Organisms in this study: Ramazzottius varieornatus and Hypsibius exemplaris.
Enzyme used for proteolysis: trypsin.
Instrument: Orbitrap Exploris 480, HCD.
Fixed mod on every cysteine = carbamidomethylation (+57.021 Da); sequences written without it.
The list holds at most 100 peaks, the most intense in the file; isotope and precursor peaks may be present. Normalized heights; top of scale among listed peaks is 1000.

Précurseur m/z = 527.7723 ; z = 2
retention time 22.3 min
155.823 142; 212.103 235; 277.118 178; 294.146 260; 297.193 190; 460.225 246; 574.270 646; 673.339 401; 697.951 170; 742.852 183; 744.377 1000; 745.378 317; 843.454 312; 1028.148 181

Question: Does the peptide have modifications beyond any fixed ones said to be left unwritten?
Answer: No modification to report.

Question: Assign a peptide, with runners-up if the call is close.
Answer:
1. NPVAVNGNNR [very strong, 99%]

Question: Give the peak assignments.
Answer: b2 at 212.103, b3-NH3 at 294.146, y4 at 460.225, y5 at 574.270, y6 at 673.339, y7 at 744.377, y7 isotope at 745.378